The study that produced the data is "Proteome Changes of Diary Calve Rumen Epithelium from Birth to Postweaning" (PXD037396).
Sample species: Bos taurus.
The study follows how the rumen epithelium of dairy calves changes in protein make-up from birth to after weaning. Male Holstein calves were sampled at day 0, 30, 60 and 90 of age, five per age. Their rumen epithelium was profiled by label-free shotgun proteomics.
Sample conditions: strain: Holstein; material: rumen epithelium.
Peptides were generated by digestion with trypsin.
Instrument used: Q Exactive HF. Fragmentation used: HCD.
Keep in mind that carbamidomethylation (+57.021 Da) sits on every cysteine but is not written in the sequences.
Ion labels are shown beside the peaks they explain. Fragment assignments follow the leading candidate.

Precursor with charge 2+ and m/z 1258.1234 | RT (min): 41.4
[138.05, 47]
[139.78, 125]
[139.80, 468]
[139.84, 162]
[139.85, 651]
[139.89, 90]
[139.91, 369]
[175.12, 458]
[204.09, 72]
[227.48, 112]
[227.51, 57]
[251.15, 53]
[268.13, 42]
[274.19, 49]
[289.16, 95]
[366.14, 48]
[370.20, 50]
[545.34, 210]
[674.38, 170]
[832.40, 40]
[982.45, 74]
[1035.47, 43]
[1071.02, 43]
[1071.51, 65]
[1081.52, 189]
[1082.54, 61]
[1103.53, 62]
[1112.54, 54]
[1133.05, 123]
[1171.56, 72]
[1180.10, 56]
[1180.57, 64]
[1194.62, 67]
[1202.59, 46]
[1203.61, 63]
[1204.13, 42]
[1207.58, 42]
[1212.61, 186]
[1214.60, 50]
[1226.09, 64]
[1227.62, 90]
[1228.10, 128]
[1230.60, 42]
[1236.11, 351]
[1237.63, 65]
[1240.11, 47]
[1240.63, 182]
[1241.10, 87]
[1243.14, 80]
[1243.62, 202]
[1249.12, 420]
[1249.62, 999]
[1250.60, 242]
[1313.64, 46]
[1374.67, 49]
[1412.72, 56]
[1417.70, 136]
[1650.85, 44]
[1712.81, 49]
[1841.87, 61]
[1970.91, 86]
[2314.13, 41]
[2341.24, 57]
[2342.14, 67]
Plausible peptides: unassigned
Observed mass: 2514.232 Da